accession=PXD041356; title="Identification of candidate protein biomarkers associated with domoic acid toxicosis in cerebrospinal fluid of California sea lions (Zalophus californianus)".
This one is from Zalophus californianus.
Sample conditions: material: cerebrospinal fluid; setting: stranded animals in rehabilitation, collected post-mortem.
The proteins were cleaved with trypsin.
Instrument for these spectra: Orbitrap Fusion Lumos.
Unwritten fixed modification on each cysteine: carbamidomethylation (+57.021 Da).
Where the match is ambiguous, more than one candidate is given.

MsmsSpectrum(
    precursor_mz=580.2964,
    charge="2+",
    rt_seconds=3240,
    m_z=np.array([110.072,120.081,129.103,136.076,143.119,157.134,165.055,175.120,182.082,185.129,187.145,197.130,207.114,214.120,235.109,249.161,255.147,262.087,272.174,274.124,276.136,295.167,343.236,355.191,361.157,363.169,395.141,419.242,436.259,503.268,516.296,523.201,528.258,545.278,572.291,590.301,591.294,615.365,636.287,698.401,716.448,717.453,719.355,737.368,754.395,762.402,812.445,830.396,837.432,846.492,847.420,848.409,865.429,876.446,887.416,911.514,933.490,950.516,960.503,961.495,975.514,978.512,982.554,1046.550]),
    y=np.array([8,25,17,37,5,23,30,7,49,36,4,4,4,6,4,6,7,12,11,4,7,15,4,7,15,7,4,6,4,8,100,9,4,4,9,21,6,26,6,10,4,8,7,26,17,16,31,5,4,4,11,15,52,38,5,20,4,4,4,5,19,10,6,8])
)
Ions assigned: 182.08 y1, 295.17 y2, 343.24 b3, 503.27 b4, 590.30 b5, 737.37 b6, 865.43 b7, 978.51 b8, 572.29 b5-18, 719.36 b6-18, 847.42 b7-18, 848.41 b7-17, 960.50 b8-18, 961.50 b8-17, 837.43 a7, 950.52 a8, 361.16 internal LCS, 363.17 internal SFQ, 395.14 internal CSF, 523.20 internal CSFQ, 120.08 F immonium, 136.08 Y immonium
Likeliest peptide: KTLCSFQIY
Estimated probability: 99%
Mods: only the fixed ones; Theoretical neutral mass: 1158.5743 Da; Error: +3.4 ppm; Bond coverage: 6 of 8; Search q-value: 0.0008; Organism: Zalophus californianus; Termini: one end was not made by the enzyme